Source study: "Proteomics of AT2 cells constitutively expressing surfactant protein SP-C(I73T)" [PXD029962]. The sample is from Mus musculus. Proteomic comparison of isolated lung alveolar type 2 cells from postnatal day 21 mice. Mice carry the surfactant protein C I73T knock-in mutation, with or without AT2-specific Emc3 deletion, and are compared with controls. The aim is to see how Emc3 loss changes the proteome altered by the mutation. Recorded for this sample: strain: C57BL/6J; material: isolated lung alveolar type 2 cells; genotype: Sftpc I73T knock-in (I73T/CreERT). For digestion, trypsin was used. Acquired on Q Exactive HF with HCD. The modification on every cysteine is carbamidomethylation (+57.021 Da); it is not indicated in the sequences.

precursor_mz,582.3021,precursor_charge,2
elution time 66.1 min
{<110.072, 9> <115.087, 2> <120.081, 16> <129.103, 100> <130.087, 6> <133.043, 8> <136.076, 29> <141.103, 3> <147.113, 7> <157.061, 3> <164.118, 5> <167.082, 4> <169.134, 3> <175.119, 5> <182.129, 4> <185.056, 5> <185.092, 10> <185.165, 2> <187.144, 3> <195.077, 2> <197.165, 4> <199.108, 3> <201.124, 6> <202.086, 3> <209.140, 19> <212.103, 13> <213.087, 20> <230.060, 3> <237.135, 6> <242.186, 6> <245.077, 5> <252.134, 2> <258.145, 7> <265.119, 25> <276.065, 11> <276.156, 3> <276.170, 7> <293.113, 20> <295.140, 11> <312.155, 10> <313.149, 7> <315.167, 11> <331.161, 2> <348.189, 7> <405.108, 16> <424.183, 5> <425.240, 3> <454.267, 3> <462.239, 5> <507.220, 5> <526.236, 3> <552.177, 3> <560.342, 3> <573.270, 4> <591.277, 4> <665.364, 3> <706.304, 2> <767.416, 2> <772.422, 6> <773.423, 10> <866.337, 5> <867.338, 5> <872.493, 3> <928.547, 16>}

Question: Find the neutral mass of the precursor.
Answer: Computed: 1162.590 Da. Method: (m/z − 1.00728) × 2.

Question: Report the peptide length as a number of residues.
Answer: 10 residues in total.

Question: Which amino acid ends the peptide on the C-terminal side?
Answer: Lysine (K).

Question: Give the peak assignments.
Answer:
mz,ion
129.10,y1-H2O
130.09,y1-NH3
136.08,imm. Y
147.11,y1
265.12,a2
293.11,b2
331.16,y3-NH3
348.19,y3
560.34,y5
772.42,y7

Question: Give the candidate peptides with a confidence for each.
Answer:
1. YEVPDVINSK - 0.99

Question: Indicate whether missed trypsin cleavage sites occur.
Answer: No, none.